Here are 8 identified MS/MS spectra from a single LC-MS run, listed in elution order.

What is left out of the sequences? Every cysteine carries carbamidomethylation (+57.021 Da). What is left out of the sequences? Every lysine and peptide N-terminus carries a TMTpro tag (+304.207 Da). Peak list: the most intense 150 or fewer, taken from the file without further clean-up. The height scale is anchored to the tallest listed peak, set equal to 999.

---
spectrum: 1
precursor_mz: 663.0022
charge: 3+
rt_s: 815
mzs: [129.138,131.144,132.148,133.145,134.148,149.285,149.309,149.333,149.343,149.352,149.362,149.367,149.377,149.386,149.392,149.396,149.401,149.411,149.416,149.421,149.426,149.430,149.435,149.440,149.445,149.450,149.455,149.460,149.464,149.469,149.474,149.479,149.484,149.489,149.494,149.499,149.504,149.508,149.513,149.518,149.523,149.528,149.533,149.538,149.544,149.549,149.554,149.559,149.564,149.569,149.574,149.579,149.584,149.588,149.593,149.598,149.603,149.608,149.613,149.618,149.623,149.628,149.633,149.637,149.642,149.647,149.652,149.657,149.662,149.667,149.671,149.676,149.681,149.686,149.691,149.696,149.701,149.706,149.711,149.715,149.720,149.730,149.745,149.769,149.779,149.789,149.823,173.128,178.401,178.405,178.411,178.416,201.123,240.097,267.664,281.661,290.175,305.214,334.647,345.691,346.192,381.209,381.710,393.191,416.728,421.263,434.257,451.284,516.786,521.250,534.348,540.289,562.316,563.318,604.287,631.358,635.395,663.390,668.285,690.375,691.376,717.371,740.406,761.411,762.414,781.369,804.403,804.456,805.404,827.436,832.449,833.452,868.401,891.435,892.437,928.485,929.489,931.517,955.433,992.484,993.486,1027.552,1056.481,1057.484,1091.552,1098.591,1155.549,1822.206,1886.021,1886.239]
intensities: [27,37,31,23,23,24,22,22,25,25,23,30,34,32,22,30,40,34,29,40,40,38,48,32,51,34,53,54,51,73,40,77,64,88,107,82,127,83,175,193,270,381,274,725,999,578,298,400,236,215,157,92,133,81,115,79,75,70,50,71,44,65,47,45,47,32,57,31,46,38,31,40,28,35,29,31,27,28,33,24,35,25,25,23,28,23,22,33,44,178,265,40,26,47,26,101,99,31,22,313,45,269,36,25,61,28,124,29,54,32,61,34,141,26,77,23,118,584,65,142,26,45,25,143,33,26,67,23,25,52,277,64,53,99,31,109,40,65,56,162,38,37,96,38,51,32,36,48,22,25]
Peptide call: EQQAAVTSSIM[+15.9949]QAM[+15.9949]R 90%
Calculated monoisotopic mass: 1985.9835 Da | Backbone bonds with an ion: 12 of 14 | Source protein: Enhancer of mRNA-decapping protein 4 (EDC4, Q6P2E9) | Organism: Homo sapiens
Peak labels: y3+ (393.191); y4+ (521.250); y5+ (668.285); y5++ (334.647); y6+ (781.369); y7+ (868.401); y8+ (955.433); y9+ (1056.481); y10+ (1155.549); b1+ (434.257); b2+ (562.316); b3+ (690.375); b4+ (761.411); b5+ (832.449); b6+ (931.517); y5-CH4SO+ (604.287); y6-CH4SO+ (717.371); y7-CH4SO+ (804.403); y8-CH4SO+ (891.435); y9-CH4SO+ (992.484); y10-CH4SO+ (1091.552); a5+ (804.456); whole tag (305.214); reporter ion (129.138); reporter ion (131.144); reporter ion (132.148); reporter ion (133.145); reporter ion (134.148); b2+ isotope (563.318); b3+ isotope (691.376); b4+ isotope (762.414); y7-CH4SO+ isotope (805.404); b5+ isotope (833.452); y8-CH4SO+ isotope (892.437); y9-CH4SO+ isotope (993.486); y9+ isotope (1057.484)

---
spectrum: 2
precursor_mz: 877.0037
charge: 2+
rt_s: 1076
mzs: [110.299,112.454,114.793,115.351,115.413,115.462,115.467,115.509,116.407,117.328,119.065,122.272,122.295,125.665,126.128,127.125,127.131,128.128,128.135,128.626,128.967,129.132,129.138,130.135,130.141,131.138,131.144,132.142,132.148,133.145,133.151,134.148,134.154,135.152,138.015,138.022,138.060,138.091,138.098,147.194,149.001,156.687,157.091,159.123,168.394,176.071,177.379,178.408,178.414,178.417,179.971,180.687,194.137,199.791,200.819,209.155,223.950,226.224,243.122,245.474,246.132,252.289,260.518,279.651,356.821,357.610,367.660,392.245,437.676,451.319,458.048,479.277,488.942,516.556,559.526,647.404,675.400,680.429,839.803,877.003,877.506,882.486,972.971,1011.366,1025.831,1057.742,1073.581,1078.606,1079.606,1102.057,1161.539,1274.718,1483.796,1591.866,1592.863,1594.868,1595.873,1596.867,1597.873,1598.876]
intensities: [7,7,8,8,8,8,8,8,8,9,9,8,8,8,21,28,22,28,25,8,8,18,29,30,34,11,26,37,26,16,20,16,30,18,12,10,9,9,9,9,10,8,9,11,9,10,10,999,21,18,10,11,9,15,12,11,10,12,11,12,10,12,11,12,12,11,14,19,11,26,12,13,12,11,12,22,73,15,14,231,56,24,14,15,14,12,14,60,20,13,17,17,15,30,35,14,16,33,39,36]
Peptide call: SSPVPVSDTQK 90%
Calculated monoisotopic mass: 1751.9915 Da | Backbone bonds with an ion: 6 of 10 | Source protein: Nucleolar protein 8 (NOL8, Q76FK4) | Organism: Homo sapiens
Peak labels: y1+ (451.319); y3+ (680.429); y5+ (882.486); y7+ (1078.606); y9+ (1274.718); b1+ (392.245); b2+ (479.277); b4+ (675.400); b8+ (1073.581); a4+ (647.404); prec++ (877.003); reporter ion (126.128); reporter ion (127.125); reporter ion (127.131); reporter ion (128.128); reporter ion (128.135); reporter ion (129.132); reporter ion (129.138); reporter ion (130.135); reporter ion (130.141); reporter ion (131.138); reporter ion (131.144); reporter ion (132.142); reporter ion (132.148); reporter ion (133.145); reporter ion (133.151); reporter ion (134.148); reporter ion (134.154); reporter ion (135.152); prec++ isotope (877.506); y7+ isotope (1079.606)

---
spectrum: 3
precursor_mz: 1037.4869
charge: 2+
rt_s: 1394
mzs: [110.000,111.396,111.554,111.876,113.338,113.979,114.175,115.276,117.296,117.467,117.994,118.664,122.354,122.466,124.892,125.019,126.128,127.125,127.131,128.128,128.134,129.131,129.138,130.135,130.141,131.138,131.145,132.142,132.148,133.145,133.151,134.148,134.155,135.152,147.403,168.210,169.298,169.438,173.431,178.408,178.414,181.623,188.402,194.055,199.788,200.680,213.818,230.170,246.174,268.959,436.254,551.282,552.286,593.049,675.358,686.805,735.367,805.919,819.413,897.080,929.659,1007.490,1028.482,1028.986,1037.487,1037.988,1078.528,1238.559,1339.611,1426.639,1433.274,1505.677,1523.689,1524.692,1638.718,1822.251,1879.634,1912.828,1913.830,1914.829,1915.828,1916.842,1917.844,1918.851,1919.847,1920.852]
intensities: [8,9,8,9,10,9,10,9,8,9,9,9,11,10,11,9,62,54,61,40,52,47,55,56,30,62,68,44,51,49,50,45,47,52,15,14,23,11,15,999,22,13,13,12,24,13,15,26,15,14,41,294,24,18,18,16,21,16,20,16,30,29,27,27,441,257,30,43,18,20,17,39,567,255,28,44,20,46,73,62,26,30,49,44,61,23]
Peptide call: MDPSTCASTGSVQWSR 99%
Calculated monoisotopic mass: 2072.9580 Da | Backbone bonds with an ion: 9 of 15 | Source protein: Disintegrin and metalloproteinase domain-containing protein 10 (ADAM10, O14672) | Organism: Homo sapiens
Peak labels: y5+ (675.358); y7+ (819.413); y9+ (1007.490); y10+ (1078.528); y11+ (1238.559); y12+ (1339.611); y13+ (1426.639); y14+ (1523.689); y15+ (1638.718); b1+ (436.254); b2+ (551.282); b4+ (735.367); y14-H2O+ (1505.677); prec-H2O++ (1028.482); prec++ (1037.487); reporter ion (126.128); reporter ion (127.125); reporter ion (127.131); reporter ion (128.128); reporter ion (128.134); reporter ion (129.131); reporter ion (129.138); reporter ion (130.135); reporter ion (130.141); reporter ion (131.138); reporter ion (131.145); reporter ion (132.142); reporter ion (132.148); reporter ion (133.145); reporter ion (133.151); reporter ion (134.148); reporter ion (134.155); reporter ion (135.152); b2+ isotope (552.286); prec-H2O++ isotope (1028.986); prec++ isotope (1037.988); y14+ isotope (1524.692)

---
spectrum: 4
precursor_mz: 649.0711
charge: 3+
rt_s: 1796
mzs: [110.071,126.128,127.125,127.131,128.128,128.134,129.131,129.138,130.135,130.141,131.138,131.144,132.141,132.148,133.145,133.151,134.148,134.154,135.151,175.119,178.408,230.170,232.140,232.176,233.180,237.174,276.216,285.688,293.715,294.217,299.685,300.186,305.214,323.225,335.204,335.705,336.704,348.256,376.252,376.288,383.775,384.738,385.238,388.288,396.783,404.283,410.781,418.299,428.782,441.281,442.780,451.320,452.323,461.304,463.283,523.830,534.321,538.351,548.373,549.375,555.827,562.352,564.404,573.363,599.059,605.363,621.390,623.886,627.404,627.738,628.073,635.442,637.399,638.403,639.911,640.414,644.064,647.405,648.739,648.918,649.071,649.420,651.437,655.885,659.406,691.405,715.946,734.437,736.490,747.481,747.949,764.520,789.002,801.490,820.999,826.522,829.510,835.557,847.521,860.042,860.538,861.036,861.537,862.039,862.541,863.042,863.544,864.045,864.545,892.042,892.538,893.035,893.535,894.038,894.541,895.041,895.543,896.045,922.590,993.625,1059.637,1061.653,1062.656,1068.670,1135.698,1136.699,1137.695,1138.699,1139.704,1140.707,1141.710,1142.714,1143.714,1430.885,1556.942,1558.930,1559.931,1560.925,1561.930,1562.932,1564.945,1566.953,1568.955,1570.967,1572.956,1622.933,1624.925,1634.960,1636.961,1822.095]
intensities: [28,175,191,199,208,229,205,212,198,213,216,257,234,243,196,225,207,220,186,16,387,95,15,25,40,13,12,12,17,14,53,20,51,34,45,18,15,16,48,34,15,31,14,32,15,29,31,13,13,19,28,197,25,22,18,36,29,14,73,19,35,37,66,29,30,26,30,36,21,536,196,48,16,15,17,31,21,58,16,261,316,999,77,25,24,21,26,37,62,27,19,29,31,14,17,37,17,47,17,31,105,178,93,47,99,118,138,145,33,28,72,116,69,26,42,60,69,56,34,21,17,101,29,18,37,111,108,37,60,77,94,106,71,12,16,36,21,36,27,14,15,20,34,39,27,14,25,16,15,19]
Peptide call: M[+15.9949]KPEVTALK 90%
Calculated monoisotopic mass: 1944.1900 Da | Backbone bonds with an ion: 7 of 8 | Source protein: Ethanolamine kinase 1 (ETNK1, Q9HBU6) | Organism: Homo sapiens
Peak labels: y1+ (451.320); y2+ (564.404); y3+ (635.442); y4+ (736.490); y5+ (835.557); y7+ (1061.653); y8++ (747.481); b2++ (442.780); b4++ (555.827); b5++ (605.363); b6++ (655.885); b7++ (691.405); b8++ (747.949); b8-CH4SO+ (1430.885); prec-CH4SO+++ (627.738); prec+++ (649.071); whole tag (305.214); reporter ion (126.128); reporter ion (127.125); reporter ion (127.131); reporter ion (128.128); reporter ion (128.134); reporter ion (129.131); reporter ion (129.138); reporter ion (130.135); reporter ion (130.141); reporter ion (131.138); reporter ion (131.144); reporter ion (132.141); reporter ion (132.148); reporter ion (133.145); reporter ion (133.151); reporter ion (134.148); reporter ion (134.154); reporter ion (135.151); y1+ isotope (452.323); prec-CH4SO+++ isotope (628.073); y7+ isotope (1062.656)

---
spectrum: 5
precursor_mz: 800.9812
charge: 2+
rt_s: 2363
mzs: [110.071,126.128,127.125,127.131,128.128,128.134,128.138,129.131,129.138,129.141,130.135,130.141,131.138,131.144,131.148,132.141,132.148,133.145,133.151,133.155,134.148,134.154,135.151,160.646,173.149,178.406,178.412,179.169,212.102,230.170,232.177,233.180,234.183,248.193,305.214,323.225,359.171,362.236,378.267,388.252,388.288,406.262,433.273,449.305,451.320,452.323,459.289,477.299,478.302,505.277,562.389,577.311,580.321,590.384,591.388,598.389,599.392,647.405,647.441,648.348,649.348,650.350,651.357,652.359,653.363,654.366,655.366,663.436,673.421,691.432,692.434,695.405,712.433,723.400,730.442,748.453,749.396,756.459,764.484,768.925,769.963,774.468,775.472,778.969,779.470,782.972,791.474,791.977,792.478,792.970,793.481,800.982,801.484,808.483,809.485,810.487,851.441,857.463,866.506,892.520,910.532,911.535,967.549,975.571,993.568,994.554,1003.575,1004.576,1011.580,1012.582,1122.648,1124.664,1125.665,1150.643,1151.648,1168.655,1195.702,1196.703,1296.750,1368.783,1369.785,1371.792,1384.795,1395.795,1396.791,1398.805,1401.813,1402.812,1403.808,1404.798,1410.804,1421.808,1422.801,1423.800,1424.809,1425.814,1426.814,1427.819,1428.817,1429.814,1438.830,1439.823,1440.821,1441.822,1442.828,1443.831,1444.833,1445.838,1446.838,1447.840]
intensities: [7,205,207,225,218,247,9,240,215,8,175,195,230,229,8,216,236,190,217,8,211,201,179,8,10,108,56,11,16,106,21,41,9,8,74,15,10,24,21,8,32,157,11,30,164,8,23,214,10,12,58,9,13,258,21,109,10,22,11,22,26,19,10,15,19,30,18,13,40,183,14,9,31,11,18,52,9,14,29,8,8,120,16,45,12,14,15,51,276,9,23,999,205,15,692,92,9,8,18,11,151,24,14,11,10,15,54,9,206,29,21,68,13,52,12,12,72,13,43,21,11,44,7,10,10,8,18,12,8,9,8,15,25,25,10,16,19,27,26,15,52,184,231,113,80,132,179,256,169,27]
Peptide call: TAITTPNFK 99%
Calculated monoisotopic mass: 1599.9481 Da | Backbone bonds with an ion: 8 of 8 | Source protein: Nucleolar and spindle-associated protein 1 (NUSAP1, Q9BXS6) | Organism: Homo sapiens
Peak labels: y1+ (451.320); y2+ (598.389); y3+ (712.433); y4+ (809.485); y5+ (910.532); y6+ (1011.580); y7+ (1124.664); y8+ (1195.702); b1+ (406.262); b2+ (477.299); b3+ (590.384); b4+ (691.432); b5+ (792.478); b7+ (1003.575); b8+ (1150.643); y3-NH3+ (695.405); y4-H2O+ (791.474); y5-H2O+ (892.520); y6-H2O+ (993.568); y6-NH3+ (994.554); b2-H2O+ (459.289); b4-H2O+ (673.421); b5-H2O+ (774.468); a1+ (378.267); a2+ (449.305); a3+ (562.389); a4+ (663.436); a5+ (764.484); a8+ (1122.648); prec-H2O++ (791.977); prec++ (800.982); int PN (212.102); int PNF (359.171); whole tag (305.214); reporter ion (126.128); reporter ion (127.125); reporter ion (127.131); reporter ion (128.128); reporter ion (128.134); reporter ion (128.138); reporter ion (129.131); reporter ion (129.138); reporter ion (129.141); reporter ion (130.135); reporter ion (130.141); reporter ion (131.138); reporter ion (131.144); reporter ion (131.148); reporter ion (132.141); reporter ion (132.148); reporter ion (133.145); reporter ion (133.151); reporter ion (133.155); reporter ion (134.148); reporter ion (134.154); reporter ion (135.151); y1+ isotope (452.323); b2+ isotope (478.302); b3+ isotope (591.388); y2+ isotope (599.392); b4+ isotope (692.434); b5-H2O+ isotope (775.472); b5+ isotope (793.481); prec++ isotope (801.484); y4+ isotope (810.487); y5+ isotope (911.535); b7+ isotope (1004.576); y6+ isotope (1012.582); y7+ isotope (1125.665); b8+ isotope (1151.648); y8+ isotope (1196.703)

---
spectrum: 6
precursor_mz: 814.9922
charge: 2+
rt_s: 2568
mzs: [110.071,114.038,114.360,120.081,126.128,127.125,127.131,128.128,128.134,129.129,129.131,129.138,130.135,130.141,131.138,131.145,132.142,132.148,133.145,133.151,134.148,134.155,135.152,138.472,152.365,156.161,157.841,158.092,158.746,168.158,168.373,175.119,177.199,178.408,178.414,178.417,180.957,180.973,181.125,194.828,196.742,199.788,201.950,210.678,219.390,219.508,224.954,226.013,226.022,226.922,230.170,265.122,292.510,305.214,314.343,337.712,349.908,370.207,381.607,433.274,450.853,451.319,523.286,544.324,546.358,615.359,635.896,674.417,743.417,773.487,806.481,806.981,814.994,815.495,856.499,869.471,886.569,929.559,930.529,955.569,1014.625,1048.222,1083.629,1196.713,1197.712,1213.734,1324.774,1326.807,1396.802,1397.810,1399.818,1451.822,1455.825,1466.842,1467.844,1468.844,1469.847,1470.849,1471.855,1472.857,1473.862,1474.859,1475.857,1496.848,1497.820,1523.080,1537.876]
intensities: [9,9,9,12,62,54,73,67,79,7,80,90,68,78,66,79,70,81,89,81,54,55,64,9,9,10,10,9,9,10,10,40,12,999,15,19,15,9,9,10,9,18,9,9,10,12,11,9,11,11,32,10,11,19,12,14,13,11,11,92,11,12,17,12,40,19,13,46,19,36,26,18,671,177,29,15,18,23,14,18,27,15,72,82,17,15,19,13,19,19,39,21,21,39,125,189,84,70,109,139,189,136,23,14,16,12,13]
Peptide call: QIQVLQAQLQR 99%
Calculated monoisotopic mass: 1627.9694 Da | Backbone bonds with an ion: 10 of 10 | Source protein: Sarcolemmal membrane-associated protein (SLMAP, Q14BN4) | Organism: Homo sapiens
Peak labels: y1+ (175.119); y4+ (544.324); y5+ (615.359); y6+ (743.417); y7+ (856.499); y8+ (955.569); y9+ (1083.629); y10+ (1196.713); b1+ (433.274); b2+ (546.358); b3+ (674.417); b4+ (773.487); b5+ (886.569); b6+ (1014.625); b8+ (1213.734); b9+ (1326.807); y1-NH3+ (158.092); prec-NH3++ (806.481); prec++ (814.994); int QLQ (370.207); whole tag (305.214); reporter ion (126.128); reporter ion (127.125); reporter ion (127.131); reporter ion (128.128); reporter ion (128.134); reporter ion (129.129); reporter ion (129.131); reporter ion (129.138); reporter ion (130.135); reporter ion (130.141); reporter ion (131.138); reporter ion (131.145); reporter ion (132.142); reporter ion (132.148); reporter ion (133.145); reporter ion (133.151); reporter ion (134.148); reporter ion (134.155); reporter ion (135.152); prec-NH3++ isotope (806.981); prec++ isotope (815.495); y10+ isotope (1197.712)

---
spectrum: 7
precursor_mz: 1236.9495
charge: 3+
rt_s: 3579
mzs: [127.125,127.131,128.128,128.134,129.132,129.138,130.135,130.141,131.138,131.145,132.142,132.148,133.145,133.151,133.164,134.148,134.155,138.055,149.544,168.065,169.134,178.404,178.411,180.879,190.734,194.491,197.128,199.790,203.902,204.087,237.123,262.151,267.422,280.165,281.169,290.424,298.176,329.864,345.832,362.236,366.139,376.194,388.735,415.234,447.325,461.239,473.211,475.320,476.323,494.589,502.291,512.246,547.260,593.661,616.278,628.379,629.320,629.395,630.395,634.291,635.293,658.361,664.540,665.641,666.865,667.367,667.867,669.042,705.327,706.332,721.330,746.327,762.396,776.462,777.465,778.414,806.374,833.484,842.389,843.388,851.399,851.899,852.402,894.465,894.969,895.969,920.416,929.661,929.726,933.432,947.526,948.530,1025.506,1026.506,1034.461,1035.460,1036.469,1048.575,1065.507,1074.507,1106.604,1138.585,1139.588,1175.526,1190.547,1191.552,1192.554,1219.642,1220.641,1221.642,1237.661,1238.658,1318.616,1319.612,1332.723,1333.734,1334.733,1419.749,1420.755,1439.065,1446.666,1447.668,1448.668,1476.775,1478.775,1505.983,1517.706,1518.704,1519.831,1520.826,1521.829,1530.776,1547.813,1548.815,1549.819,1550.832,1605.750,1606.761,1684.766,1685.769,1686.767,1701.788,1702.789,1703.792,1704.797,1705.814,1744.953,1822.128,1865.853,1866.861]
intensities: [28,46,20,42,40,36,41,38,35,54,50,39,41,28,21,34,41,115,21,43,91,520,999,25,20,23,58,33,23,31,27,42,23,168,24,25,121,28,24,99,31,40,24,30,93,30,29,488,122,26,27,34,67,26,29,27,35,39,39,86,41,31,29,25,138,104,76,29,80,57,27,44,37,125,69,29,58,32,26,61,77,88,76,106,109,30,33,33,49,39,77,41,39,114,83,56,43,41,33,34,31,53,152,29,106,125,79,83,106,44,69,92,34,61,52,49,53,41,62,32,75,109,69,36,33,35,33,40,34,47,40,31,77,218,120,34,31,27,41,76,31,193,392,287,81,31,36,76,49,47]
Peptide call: GIPGFGNTGNISGAPVTYPSAGAQGVNNTASGNNSR 99%
Calculated monoisotopic mass: 3707.8213 Da | Backbone bonds with an ion: 25 of 35 | Source protein: ATP-dependent RNA helicase DDX42 (DDX42, Q86XP3) | Organism: Homo sapiens
Peak labels: y2+ (262.151); y3+ (376.194); y5+ (547.260); y6+ (634.291); y7+ (705.327); y8+ (806.374); y9+ (920.416); y10+ (1034.461); y12+ (1190.547); y13+ (1318.616); y15+ (1446.666); y16+ (1517.706); y18+ (1701.788); y18++ (851.399); b1+ (362.236); b2+ (475.320); b4+ (629.395); b5+ (776.462); b6+ (833.484); b7+ (947.526); b8+ (1048.575); b10+ (1219.642); b11+ (1332.723); b12+ (1419.749); b13+ (1476.775); b14+ (1547.813); y4-NH3+ (473.211); y6-H2O+ (616.278); y18-NH3+ (1684.766); y18-H2O++ (842.389); b14-NH3+ (1530.776); a2+ (447.325); int PVT-H2O (280.165); int PVT (298.176); int IPGF (415.234); int PVTY (461.239); int PSAGAQ (512.246); reporter ion (127.125); reporter ion (127.131); reporter ion (128.128); reporter ion (128.134); reporter ion (129.132); reporter ion (129.138); reporter ion (130.135); reporter ion (130.141); reporter ion (131.138); reporter ion (131.145); reporter ion (132.142); reporter ion (132.148); reporter ion (133.145); reporter ion (133.151); reporter ion (134.148); reporter ion (134.155); int PVT-H2O isotope (281.169); b2+ isotope (476.323); y6+ isotope (635.293); y7+ isotope (706.332); b5+ isotope (777.465); y18++ isotope (851.899); y18++ 2nd isotope (852.402); b7+ isotope (948.530); y10+ isotope (1035.460); y10+ 2nd isotope (1036.469); y12+ isotope (1191.552); y12+ 2nd isotope (1192.554); b10+ isotope (1220.641); b10+ 2nd isotope (1221.642); b11+ isotope (1333.734); b11+ 2nd isotope (1334.733); b12+ isotope (1420.755); y15+ isotope (1447.668); y15+ 2nd isotope (1448.668); y16+ isotope (1518.704); y18-NH3+ isotope (1685.769); y18-NH3+ 2nd isotope (1686.767); y18+ isotope (1702.789); y18+ 2nd isotope (1703.792); y18+ 3rd isotope (1704.797)

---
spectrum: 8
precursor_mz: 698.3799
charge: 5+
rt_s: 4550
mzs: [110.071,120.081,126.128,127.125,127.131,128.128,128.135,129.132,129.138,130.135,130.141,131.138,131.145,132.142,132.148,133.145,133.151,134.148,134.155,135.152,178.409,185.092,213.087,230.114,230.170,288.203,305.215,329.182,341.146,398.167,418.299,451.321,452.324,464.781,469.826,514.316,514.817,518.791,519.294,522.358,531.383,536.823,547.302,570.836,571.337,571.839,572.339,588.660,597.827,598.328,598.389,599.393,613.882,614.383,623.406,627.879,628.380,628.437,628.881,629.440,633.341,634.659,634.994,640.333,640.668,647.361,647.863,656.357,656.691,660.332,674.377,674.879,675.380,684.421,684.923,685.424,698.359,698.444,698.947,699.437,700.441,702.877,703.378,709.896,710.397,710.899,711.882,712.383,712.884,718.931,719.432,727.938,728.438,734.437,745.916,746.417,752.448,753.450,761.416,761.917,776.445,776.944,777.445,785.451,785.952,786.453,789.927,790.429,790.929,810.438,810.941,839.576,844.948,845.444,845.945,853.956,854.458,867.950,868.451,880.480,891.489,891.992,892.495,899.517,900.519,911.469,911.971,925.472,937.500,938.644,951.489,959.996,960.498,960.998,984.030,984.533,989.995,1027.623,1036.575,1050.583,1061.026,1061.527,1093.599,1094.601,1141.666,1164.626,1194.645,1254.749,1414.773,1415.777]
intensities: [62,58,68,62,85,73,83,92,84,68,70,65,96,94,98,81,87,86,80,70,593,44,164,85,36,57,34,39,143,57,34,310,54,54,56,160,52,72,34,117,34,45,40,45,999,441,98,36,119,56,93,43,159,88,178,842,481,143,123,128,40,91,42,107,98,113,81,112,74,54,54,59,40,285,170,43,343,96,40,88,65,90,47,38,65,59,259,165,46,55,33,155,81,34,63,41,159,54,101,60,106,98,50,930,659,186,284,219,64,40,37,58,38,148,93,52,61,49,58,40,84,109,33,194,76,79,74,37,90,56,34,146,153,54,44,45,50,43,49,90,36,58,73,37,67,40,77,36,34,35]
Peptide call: RPQELVNLLSDPDQGVEVTGHFETAK 99%
Calculated monoisotopic mass: 3486.8604 Da | Backbone bonds with an ion: 21 of 25 | Source protein: Inter-alpha-trypsin inhibitor heavy chain H4 (ITIH4, Q3T052) | Organism: Bos taurus
Peak labels: y1+ (451.321); y2+ (522.358); y3+ (623.406); y4+ (752.448); y5+ (899.517); y6+ (1036.575); y6++ (518.791); y7+ (1093.599); y7++ (547.302); y8+ (1194.645); y8++ (597.827); y9++ (647.361); y10++ (711.882); y11++ (761.416); y12++ (789.927); y13++ (853.956); y14++ (911.469); y15++ (959.996); y15+++ (640.333); y17++ (1061.026); b5++ (464.781); b6+ (1027.623); b6++ (514.316); b7+ (1141.666); b7++ (571.337); b8+ (1254.749); b8++ (627.879); b9++ (684.421); b10++ (727.938); b11++ (785.451); b13++ (891.489); b15++ (984.030); y4-H2O+ (734.437); y10-H2O++ (702.877); y13-H2O++ (844.948); y13-NH3++ (845.444); b10-H2O++ (718.931); b11-H2O++ (776.445); int DP-CO (185.092); int DP (213.087); int PDQ (341.146); int PDQG (398.167); immonium H (110.071); immonium F (120.081); whole tag (305.215); reporter ion (126.128); reporter ion (127.125); reporter ion (127.131); reporter ion (128.128); reporter ion (128.135); reporter ion (129.132); reporter ion (129.138); reporter ion (130.135); reporter ion (130.141); reporter ion (131.138); reporter ion (131.145); reporter ion (132.142); reporter ion (132.148); reporter ion (133.145); reporter ion (133.151); reporter ion (134.148); reporter ion (134.155); reporter ion (135.152); y1+ isotope (452.324); b6++ isotope (514.817); y6++ isotope (519.294); b7++ isotope (571.839); b7++ 2nd isotope (572.339); y8++ isotope (598.328); b8++ isotope (628.380); b8++ 2nd isotope (628.881); y15+++ isotope (640.668); y9++ isotope (647.863); b9++ isotope (684.923); b9++ 2nd isotope (685.424); y10-H2O++ isotope (703.378); y10++ isotope (712.383); y10++ 2nd isotope (712.884); b10-H2O++ isotope (719.432); b10++ isotope (728.438); y4+ isotope (753.450); y11++ isotope (761.917); b11-H2O++ isotope (776.944); b11-H2O++ 2nd isotope (777.445); b11++ isotope (785.952); b11++ 2nd isotope (786.453); y12++ isotope (790.429); y12++ 2nd isotope (790.929); y13-NH3++ isotope (845.945); y13++ isotope (854.458); b13++ isotope (891.992); b13++ 2nd isotope (892.495); y5+ isotope (900.519); y14++ isotope (911.971); y15++ isotope (960.498); y15++ 2nd isotope (960.998); b15++ isotope (984.533); y17++ isotope (1061.527); y7+ isotope (1094.601)

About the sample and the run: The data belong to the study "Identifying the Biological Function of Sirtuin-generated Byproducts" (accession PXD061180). The specimen is from Homo sapiens. HCT116 NP-40 lysates treated 30 min with 1 mM metabolite or water, heated 48-58 °C, soluble fraction pooled, SP3 trypsin/LysC digestion, TMTpro labelling, basic RP fractionation (12 fractions), nanoLC-MS/MS on Orbitrap Fusion Lumos, HCD MS2. The sample: strain: HCT116; material: cell lysate; extract: soluble fraction after 48-58 °C heat gradient; multiplexed treatments: water control, O-acetyl-ADP-ribose, ADP-ribose, nicotinamide, NAD, AMP (1 mM each). Peptides were produced with trypsin as the protease. Acquisition details: instrument Orbitrap Fusion Lumos, fragmentation HCD.